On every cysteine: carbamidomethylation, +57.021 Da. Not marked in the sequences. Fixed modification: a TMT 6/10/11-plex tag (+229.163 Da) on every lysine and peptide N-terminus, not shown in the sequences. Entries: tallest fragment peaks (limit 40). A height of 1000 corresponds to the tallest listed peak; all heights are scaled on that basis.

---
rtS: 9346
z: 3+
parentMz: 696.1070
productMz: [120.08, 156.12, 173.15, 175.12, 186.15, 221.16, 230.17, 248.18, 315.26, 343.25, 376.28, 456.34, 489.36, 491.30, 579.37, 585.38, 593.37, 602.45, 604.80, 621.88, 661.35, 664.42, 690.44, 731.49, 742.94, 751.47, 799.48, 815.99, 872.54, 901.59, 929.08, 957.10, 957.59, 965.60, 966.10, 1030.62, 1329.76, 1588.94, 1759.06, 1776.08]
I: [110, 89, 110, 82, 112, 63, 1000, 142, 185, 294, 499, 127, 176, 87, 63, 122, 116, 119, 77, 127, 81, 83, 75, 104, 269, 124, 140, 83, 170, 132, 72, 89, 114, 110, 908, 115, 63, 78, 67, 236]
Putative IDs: {"ILENKEGLELLK": "almost certain"}
Modifications: only the fixed ones
Elemental formula: C87[13C]12H171N18[15N]3O26
Monoisotopic mass: 2085.3018 Da
Precursor mass error: -1.2 ppm
Cleavages seen: 9 of 11
Taxon: Homo sapiens
Residues the ladder does not order: N4-E6
Annotation:
230.17: cleaved tag
315.26: a1
343.25: b1
376.28: y1
456.34: b2
489.36: y2
585.38: b3
593.37: b6 2+
602.45: y3
621.88: b7 2+
690.44: p-NH3 3+
731.49: y4
742.94: b9 2+
751.47: y9 2+
799.48: b10 2+
815.99: y10 2+
872.54: y11 2+
901.59: y6

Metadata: Taxonomy: Homo sapiens. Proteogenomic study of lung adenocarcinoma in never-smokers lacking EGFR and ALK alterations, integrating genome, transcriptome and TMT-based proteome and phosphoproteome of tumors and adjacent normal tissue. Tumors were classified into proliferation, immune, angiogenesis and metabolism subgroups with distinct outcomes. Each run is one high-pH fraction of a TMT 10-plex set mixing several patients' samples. The protease used was trypsin. MS2 spectra: HCD, acquired on Q Exactive.